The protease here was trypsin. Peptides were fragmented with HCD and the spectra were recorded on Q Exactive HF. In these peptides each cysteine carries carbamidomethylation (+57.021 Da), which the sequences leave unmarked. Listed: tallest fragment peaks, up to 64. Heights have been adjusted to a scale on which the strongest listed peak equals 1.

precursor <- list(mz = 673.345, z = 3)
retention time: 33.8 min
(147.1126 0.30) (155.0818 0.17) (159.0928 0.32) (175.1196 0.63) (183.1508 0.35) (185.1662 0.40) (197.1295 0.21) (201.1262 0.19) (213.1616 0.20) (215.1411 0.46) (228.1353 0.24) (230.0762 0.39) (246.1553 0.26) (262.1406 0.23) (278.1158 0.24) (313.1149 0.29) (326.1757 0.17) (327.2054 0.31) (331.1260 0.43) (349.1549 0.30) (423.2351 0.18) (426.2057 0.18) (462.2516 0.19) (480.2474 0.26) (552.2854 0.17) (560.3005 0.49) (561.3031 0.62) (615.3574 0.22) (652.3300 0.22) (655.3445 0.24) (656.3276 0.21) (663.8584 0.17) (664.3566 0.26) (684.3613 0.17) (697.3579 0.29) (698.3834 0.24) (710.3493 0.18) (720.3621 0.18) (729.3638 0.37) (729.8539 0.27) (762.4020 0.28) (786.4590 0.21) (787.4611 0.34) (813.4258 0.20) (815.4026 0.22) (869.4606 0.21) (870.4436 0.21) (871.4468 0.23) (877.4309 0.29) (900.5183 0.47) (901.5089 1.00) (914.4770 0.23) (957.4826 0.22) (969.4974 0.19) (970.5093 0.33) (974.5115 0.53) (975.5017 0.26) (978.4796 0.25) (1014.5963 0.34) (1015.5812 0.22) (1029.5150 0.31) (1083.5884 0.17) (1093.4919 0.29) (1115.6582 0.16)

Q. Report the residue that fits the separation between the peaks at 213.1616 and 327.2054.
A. Gap of 114.0438 observed, consistent with residue mass 114.0429 for asparagine (N).

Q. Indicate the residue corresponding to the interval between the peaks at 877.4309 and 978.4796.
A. The separation is 101.0487, consistent with threonine (T) at residue mass 101.0477.

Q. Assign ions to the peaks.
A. y1 = 175.12; y2 = 246.16; y5 = 615.36; y6 = 762.40; y7 = 877.43; y8 = 978.48; y9 = 1093.49; y11 2+ = 652.33; y13 2+ = 729.36; b2 = 213.16; b3 = 327.21; b5 = 561.30; y7-CH4SO = 813.43; y8-CH4SO = 914.48; y13-H2O 2+ = 720.36; b7-H2O = 697.36; a2 = 185.17; int(PLD) = 326.18; int(NYA) = 349.15; int(PGPLD) = 480.25

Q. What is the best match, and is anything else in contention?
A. VLNYAPGPLDTDM[Oxidation]QQLAR, probability 0.99

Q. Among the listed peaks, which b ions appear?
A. b2, b3 and b5.

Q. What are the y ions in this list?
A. y1, y2, y5, y6, y7, y8, y9, y11 and y13.